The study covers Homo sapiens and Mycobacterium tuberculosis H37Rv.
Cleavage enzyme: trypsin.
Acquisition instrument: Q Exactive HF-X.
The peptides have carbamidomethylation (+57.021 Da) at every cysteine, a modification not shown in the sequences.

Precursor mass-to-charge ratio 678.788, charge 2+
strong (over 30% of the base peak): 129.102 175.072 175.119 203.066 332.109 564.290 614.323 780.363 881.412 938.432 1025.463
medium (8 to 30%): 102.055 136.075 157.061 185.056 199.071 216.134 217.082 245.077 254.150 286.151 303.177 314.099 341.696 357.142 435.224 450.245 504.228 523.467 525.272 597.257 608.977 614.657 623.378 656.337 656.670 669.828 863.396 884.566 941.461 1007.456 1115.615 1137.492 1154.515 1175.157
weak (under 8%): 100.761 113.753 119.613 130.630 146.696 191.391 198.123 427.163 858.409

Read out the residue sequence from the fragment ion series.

The neutral mass calculated from the precursor m/z 678.788 and charge 2+ is 1355.561 Da.

In the y series, reading runs from the C-terminus and begins at water plus a proton (19.018):
y1 175.119: +156.101 = R
y2 303.177: +128.058 = Q
y3 450.245: +147.068 = F
y4 564.290: +114.045 = N
y6 780.363: +216.073 = a gap that may be D + T, or E + S (this step gives no order)
y7 881.412: +101.049 = T
y8 938.432: +57.020 = G
y9 1025.463: +87.031 = S
y10 1154.515: +129.052 = E
From the end of the y ladder to the whole peptide (MH+): 202.05 = a gap that may be D + S (this step gives no order)

b ions in order from the N-terminus, measured from a proton (1.007):
b2 203.066: +202.059 = a gap that may be A + M, or D + S (this step gives no order)
b3 332.109: +129.043 = E

Sequence with mass gaps: <gap 202.059>ESGT<gap 216.073>NFQR.

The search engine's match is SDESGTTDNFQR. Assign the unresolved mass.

SD weighs 202.059, for the gap of 202.059.
TD weighs 216.075, for the gap of 216.073.
Its calculated mass is 1355.559 Da, and the precursor gives 1355.561.

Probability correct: 99%
Fragment assignments:
- 102.055: imm. E
- 175.072: a2
- 175.119: y1
- 185.056: b2-H2O
- 199.071: internal ES-H2O
- 203.066: b2
- 217.082: internal ES
- 245.077: internal DE
- 286.151: y2-NH3
- 303.177: y2
- 314.099: b3-H2O
- 332.109: b3
- 450.245: y3
- 504.228: y9-H2O++
- 564.290: y4
- 780.363: y6
- 863.396: y7-H2O
- 881.412: y7
- 938.432: y8
- 1007.456: y9-H2O
- 1025.463: y9
- 1154.515: y10